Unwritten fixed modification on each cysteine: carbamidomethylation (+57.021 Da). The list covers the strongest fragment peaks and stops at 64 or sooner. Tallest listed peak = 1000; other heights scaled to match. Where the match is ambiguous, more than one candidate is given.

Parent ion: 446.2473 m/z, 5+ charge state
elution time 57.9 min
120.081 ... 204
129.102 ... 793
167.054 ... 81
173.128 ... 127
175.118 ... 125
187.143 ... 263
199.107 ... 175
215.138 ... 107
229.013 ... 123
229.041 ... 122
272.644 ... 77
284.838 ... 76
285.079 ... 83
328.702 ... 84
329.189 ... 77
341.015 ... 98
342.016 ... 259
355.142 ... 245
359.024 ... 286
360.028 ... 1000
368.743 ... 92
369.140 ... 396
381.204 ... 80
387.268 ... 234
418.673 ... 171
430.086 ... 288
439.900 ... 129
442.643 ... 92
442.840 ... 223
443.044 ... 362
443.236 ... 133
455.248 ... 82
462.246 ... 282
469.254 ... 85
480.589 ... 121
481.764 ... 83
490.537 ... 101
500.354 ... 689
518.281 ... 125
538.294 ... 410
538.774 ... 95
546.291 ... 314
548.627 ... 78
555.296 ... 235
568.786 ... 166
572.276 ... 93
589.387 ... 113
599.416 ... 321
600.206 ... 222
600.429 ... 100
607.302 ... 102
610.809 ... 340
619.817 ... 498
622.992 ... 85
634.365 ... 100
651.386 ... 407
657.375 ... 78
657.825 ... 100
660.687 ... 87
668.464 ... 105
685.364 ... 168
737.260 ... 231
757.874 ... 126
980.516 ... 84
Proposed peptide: KTIEIKSITHDIEEKGVRM 90%
Mods: none
Elemental formula: C96H167N27O31S
Cleavages seen: 5 of 18
Source protein: Septin-9 (SEPTIN9, Q9UHD8)
Protein positions: 338-356
Protein's organism: Homo sapiens
Measured neutral mass: 2226.200 Da
Residues whose order the peaks leave open: K1-K6, S7-I8, D11-K15, G16-M19
Matched peaks: {"p-18(5+)": 442.643, "p-17(5+)": 442.840, "p-17(5+) iso1": 443.044, "b4-17": 455.248, "y4": 462.246, "y9(2+)": 538.774, "y10(2+)": 607.302, "y11(2+)": 657.825, "y13(2+)": 757.874}

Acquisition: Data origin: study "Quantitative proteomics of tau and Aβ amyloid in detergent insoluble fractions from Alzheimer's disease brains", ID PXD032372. The sample is from Homo sapiens. Recorded for this sample: material: frontal cortex; clinical group: Alzheimer's disease. Cleaved with Lys-N. Instrument: Orbitrap Eclipse (fragmentation by HCD).